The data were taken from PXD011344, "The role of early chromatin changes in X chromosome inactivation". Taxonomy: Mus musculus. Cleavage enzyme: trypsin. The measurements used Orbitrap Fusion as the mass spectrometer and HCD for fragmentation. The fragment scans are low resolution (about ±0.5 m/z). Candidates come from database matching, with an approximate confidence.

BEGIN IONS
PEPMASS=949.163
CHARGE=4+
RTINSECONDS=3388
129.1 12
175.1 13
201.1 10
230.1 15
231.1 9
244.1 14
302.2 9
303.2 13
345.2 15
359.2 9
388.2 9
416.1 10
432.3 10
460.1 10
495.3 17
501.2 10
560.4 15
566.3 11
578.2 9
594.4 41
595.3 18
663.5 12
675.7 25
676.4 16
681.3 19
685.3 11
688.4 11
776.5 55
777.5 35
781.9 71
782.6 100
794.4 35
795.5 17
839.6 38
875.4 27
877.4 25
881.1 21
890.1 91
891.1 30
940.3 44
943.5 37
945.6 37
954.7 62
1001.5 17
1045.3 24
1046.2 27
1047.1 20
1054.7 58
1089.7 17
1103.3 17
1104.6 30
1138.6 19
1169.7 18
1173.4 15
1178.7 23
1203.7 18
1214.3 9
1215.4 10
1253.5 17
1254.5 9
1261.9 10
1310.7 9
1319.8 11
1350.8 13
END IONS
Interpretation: ASAGHAVSITQDDGGADDW(+31.99)ETDPDFVNDVSEKEQR (80%)
Measured neutral mass: 3792.623 Da
Fragment annotation: y15++ = 890.1, y13++ = 781.9, y16++ = 954.7, y17-H2O++ = 1054.7, y6 = 776.5, b7 = 594.4, y14++ = 839.6, b9 = 794.4, y9 = 1104.6, y7 = 875.4, y19++ = 1178.7, b8 = 681.3, b12 = 1138.6, y10 = 1203.7, b7 13C = 595.3, b13 = 1253.5, b9 13C = 795.5, b6 = 495.3, y4 = 560.4, b3 = 230.1, y2 = 303.2, y1 = 175.1, y11 = 1350.8, y23-H2O++ = 1319.8, y3 = 432.3, y20++ = 1214.3, b14 = 1310.7, b13 13C = 1254.5